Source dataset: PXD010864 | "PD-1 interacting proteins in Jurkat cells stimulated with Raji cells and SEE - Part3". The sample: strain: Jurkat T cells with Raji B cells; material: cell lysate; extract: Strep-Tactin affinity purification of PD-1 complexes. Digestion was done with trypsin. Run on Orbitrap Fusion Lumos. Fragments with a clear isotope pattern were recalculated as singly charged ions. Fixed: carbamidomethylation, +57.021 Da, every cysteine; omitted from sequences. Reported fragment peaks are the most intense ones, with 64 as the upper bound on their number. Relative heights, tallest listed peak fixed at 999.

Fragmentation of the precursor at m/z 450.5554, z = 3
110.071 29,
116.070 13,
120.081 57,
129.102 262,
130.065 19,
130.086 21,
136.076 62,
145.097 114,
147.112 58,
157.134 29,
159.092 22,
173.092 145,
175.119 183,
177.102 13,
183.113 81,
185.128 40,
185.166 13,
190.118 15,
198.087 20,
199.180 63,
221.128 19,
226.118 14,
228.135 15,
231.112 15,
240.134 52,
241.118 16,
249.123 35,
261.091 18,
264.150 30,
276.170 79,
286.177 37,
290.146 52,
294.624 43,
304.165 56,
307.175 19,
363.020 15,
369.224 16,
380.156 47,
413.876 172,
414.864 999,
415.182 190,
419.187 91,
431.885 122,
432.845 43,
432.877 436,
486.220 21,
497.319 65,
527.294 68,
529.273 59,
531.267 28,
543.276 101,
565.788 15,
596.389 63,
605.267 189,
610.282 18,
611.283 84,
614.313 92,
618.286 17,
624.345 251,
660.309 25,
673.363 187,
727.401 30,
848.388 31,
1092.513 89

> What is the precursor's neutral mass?
Using (m/z − 1.00728) × 3, the mass is 1348.644 Da.

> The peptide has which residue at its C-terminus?
Arginine, R.

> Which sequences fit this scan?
{"KEMIDKWEDR": "firm, 99%"}

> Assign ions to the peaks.
159.092: imm. W | 175.119: y1 | 240.134: b2-H2O | 241.118: b2-NH3 | 290.146: y2 | 294.624: y4-NH3²⁺ | 419.187: y3 | 605.267: y4 | 611.283: y9²⁺ | 848.388: y6 | 1092.513: y8

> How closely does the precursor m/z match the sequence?
The calculated m/z comes out at 450.5555, for an error of -0.1 ppm.

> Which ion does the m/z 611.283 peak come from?
m/z 611.283 is assigned as y9²⁺, that is, the last 9 residues (EMIDKWEDR), charge 2+.